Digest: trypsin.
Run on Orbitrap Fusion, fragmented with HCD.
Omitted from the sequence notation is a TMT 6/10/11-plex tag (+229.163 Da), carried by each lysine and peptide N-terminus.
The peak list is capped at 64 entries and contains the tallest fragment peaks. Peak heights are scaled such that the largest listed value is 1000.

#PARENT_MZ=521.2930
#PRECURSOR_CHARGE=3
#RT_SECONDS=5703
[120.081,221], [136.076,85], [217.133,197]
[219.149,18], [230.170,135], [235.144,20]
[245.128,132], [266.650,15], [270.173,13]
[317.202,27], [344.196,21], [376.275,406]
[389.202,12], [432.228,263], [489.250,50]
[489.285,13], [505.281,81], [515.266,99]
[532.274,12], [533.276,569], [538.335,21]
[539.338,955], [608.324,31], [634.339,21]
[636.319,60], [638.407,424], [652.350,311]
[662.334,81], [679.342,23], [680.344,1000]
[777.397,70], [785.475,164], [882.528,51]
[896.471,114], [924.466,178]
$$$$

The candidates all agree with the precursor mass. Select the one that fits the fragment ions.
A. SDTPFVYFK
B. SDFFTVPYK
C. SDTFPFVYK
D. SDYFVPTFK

Choice C, SDTFPFVYK.

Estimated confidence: almost certain, 99%
What each peak is: 120.081 [immonium F], 136.076 [immonium Y], 217.133 [internal FP-CO], 230.170 [cleaved tag], 245.128 [internal FP], 270.173 [y2++], 317.202 [b1+], 344.196 [internal PFV], 376.275 [y1+], 432.228 [b2+], 505.281 [a3+], 515.266 [b3-H2O+], 533.276 [b3+], 539.338 [y2+], 638.407 [y3+], 652.350 [a4+], 662.334 [b4-H2O+], 680.344 [b4+], 777.397 [b5+], 785.475 [y4+], 882.528 [y5+], 896.471 [a6+], 924.466 [b6+]